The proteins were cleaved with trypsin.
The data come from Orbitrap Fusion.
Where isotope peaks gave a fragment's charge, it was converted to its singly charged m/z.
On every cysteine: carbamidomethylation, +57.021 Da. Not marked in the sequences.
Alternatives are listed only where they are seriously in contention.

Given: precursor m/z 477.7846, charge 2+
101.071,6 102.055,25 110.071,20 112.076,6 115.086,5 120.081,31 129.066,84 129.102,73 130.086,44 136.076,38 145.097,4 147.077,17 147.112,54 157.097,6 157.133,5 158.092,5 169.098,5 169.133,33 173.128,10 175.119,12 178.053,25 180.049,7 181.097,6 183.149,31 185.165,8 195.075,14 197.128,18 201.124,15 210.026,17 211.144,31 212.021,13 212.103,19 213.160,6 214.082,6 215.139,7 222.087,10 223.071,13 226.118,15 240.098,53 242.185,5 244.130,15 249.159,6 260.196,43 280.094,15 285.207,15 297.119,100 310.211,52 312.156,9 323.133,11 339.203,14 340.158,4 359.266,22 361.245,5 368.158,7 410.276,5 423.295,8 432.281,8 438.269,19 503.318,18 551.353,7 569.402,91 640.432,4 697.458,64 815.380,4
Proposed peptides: {"EQGAPIVIK": "firm, 99%"}
Theoretical neutral mass: 953.5546 Da; Matched intensity: 51%; Precursor neutral mass: 953.555 Da; Order not shown by the fragments: E1-Q2, P5-I6
Fragment matches: 101.071 (Imm-Q), 102.055 (a1), 129.102 (y1-H2O), 130.086 (y1-NH3), 147.112 (y1), 226.118 (int(GAP)), 240.098 (b2-H2O), 242.185 (y2-H2O), 260.196 (y2), 285.207 (y5++), 297.119 (b3-H2O), 310.211 (int(PIV)), 339.203 (int(GAPI)), 359.266 (y3), 368.158 (b4-H2O), 423.295 (int(PIVI)), 569.402 (y5), 640.432 (y6), 697.458 (y7)